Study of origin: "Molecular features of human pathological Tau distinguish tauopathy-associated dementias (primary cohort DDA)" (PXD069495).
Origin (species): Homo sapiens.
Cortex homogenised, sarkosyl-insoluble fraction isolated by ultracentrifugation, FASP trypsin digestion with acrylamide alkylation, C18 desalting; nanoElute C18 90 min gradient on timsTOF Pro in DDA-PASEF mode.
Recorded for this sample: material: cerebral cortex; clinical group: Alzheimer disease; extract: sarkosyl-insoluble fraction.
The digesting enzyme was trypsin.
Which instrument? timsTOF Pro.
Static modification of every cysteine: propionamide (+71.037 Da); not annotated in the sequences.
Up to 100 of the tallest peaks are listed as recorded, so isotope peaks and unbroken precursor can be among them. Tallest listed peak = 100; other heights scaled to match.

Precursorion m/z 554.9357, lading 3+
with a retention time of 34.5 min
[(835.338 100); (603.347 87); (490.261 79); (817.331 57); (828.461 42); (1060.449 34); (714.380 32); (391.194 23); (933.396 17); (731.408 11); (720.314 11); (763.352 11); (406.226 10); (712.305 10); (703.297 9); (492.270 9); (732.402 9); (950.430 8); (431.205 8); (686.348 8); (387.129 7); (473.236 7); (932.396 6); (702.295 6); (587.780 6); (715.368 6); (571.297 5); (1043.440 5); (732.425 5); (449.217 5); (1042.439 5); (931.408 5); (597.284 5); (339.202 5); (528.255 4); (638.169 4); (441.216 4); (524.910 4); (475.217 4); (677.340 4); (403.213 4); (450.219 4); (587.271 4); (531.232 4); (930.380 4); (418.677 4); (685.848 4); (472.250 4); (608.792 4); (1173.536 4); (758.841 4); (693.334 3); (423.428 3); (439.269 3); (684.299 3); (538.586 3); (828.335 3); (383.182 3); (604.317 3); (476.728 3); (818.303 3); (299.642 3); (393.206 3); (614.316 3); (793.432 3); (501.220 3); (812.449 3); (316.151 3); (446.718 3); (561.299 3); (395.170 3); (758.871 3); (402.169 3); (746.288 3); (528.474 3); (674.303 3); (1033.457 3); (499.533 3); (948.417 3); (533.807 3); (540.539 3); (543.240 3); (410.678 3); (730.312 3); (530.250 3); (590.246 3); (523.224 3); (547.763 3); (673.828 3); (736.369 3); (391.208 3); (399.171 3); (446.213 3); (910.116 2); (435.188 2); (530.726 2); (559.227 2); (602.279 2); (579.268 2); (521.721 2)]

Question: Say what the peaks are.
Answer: 835.338 [b6] | 603.347 [y5] | 490.261 [y4] | 817.331 [b6-H2O] | 828.461 [y7] | 1060.449 [b8] | 714.380 [y6-NH3] | 391.194 [y3] | 731.408 [y6] | 720.314 [b5] | 406.226 [y7-NH3++] | 703.297 [b5-NH3] | 431.205 [b3-H2O] | 473.236 [y4-NH3] | 932.396 [b7] | 702.295 [b5-H2O] | 1043.440 [b8-NH3] | 449.217 [b3] | 1042.439 [b8-H2O] | 339.202 [internal-PQL] | 528.255 [b4-H2O] | 677.340 [y11-NH3++] | 587.271 [b9++] | 685.848 [y11++] | 472.250 [y8++] | 1173.536 [b9] | 818.303 [b6-NH3] | 316.151 [internal-VSE] | 758.871 [y12-NH3++] | 530.726 [b8++] | 521.721 [b8-H2O++]

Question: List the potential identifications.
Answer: EYRPCDPQLVSER (prob. 99%)